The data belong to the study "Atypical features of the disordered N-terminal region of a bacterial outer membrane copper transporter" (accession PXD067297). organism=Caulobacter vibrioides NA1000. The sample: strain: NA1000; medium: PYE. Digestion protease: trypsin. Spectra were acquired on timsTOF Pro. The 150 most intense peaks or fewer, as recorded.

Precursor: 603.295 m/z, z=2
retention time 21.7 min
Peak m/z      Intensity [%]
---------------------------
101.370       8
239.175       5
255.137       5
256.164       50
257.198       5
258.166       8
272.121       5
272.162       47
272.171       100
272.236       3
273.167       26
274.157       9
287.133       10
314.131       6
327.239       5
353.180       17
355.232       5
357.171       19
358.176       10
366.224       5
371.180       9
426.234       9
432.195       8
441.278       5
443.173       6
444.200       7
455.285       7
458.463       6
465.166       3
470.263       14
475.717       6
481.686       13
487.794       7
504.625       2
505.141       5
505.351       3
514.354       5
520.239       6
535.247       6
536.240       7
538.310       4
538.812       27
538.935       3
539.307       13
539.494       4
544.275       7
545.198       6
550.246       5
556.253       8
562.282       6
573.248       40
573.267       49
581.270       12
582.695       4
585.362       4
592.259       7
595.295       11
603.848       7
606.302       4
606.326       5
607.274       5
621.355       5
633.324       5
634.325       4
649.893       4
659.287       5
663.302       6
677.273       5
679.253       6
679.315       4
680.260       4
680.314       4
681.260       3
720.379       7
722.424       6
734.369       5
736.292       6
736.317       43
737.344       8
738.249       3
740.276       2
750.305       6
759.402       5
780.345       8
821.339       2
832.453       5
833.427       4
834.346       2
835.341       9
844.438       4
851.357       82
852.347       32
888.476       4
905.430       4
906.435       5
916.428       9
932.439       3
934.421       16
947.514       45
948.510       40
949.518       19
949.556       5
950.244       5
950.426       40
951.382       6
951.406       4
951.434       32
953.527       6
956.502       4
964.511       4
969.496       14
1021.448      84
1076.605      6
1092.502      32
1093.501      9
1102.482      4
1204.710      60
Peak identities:
272.17 → y2
573.27 → y5
287.13 → y5^2+
736.32 → y6
851.36 → y7
950.43 → y8
475.72 → y8^2+
1021.45 → y9
1092.50 → y10
256.16 → b3
355.23 → b4
470.26 → b5
633.32 → b6
934.42 → b9
327.24 → a4
634.33 → b6 isotope
951.43 → y8 isotope
1093.50 → y10 isotope
Candidate peptides:
  IAAVDYEGDPR - near certain, 99%
Theoretical neutral mass: 1204.5724 Da; Bonds covered: 7 of 10; Protein's organism: Caulobacter vibrioides; Neutral mass: 1204.575 Da; Termini: one end was not made by the enzyme; Residues whose order the peaks leave open: E7-D9, P10-R11